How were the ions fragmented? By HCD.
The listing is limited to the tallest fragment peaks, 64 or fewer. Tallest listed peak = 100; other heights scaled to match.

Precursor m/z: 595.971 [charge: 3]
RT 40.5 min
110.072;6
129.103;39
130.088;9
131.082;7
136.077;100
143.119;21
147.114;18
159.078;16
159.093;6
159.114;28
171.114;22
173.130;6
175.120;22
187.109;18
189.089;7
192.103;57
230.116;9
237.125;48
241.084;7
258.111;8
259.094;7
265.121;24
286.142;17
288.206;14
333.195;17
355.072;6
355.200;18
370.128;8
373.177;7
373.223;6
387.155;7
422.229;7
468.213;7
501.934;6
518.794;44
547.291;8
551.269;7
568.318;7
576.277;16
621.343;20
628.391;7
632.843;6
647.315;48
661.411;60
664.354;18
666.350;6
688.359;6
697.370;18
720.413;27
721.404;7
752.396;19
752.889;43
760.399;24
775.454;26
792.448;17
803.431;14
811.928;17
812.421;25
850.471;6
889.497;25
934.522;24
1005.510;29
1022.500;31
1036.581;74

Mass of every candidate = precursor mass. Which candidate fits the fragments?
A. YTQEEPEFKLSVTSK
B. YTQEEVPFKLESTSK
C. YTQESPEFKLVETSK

B, i.e. YTQEEVPFKLESTSK. Ion types: b and y; matched: 6 for A, 12 for B and 5 for C.

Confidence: 0.99
Annotation: {"imm Y": 136.077, "y9": 1036.581, "a2": 237.125, "y6-NH3": 647.315, "y9++": 518.794, "y13-NH3++": 752.889, "y1-H2O": 129.103, "b2": 265.121, "y13-H2O++": 752.396, "y6": 664.354, "y12++": 697.370, "y1": 147.114, "y14++": 811.928, "y7": 792.448, "y1-NH3": 130.088, "internal-TQ": 230.116, "internal-QE": 258.111, "y4": 422.229, "internal-QEE": 387.155, "y10++": 568.318, "internal-EE": 259.094, "internal-EE-H2O": 241.084, "internal-ST": 189.089, "y5": 551.269, "y12-H2O++": 688.359, "y11++": 632.843, "y3-H2O++": 159.093}